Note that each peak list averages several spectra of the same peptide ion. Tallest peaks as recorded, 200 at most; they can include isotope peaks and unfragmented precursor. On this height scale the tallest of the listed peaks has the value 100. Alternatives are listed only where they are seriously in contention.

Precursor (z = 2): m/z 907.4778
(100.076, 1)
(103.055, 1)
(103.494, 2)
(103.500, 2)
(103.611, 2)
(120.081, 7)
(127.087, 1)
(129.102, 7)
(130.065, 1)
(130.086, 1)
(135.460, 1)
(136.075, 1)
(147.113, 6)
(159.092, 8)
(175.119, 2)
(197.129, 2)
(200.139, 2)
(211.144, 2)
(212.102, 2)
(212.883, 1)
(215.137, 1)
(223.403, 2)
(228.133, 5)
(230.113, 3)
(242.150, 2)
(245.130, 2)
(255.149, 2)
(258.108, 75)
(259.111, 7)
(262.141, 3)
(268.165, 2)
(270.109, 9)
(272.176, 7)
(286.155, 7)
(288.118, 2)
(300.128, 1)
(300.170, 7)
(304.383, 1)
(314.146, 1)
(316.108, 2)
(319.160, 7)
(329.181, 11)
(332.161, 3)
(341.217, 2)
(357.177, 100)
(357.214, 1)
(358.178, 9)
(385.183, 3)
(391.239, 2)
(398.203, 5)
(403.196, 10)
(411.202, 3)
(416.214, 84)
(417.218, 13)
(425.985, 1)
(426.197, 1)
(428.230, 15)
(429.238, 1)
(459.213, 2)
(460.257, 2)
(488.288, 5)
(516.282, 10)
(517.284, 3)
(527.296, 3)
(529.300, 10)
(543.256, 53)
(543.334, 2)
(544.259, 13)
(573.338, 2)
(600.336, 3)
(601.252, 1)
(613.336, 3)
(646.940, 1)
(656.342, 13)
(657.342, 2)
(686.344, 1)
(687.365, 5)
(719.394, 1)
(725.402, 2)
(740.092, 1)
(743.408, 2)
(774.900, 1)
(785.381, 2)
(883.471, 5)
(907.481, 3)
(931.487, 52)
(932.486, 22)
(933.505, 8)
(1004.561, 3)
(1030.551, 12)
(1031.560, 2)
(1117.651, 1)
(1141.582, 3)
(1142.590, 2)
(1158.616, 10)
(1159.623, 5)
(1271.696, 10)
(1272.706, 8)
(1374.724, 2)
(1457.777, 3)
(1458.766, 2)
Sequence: (carb)-DVVWLQVPFSALPGDK (confidence 99%)
PTMs: carbamylation on the N-terminus; Elemental formula: C85H128N20O24; Calculated mass: 1812.9410 Da; Intensity explained: 90%; Backbone bonds with an ion: 13 of 15; Species: Escherichia coli
Fragment annotation: {"357.177": "b3", "416.214": "y4", "258.108": "b2", "543.256": "b4", "931.487": "y9", "932.486": "y9 13C", "428.230": "int. WLQ", "544.259": "b4 13C", "417.218": "y4 13C", "656.342": "b5", "1030.551": "y10", "329.181": "a3", "516.282": "int. PFSAL", "529.300": "y5", "1271.696": "y12", "1158.616": "y11", "403.196": "int. PFSA", "358.178": "b3 13C", "270.109": "int. PGD", "159.092": "immonium W", "933.505": "y9 13C2", "1272.706": "y12 13C", "300.170": "int. WL", "259.111": "b2 13C", "129.102": "y1-H2O", "286.155": "int. VW", "272.176": "int. WL-CO", "319.160": "y3", "120.081": "immonium F", "147.113": "y1", "398.203": "y4-H2O", "687.365": "y7", "228.133": "int. QV", "1159.623": "y11 13C", "883.471": "b7", "332.161": "int. PFS", "230.113": "a2", "907.481": "prec 2+", "262.141": "y2", "527.296": "int. VWLQ", "1141.582": "y11-NH3", "1457.777": "y13", "613.336": "int. PFSALP", "517.284": "int. PFSAL 13C", "600.336": "y6", "242.150": "int. LQ", "200.139": "int. QV-CO", "1142.590": "y11-NH3 13C", "1031.560": "y10 13C", "1458.766": "y13 13C", "341.217": "int. LQV", "245.130": "int. PF", "197.129": "int. VP", "657.342": "b5 13C", "211.144": "int. LP", "268.165": "int. LPG", "130.086": "y1-NH3", "429.238": "int. WLQ 13C", "314.146": "int. PFS-H2O"}

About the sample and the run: The biological source of the sample is Escherichia coli. Fragmentation was done with HCD.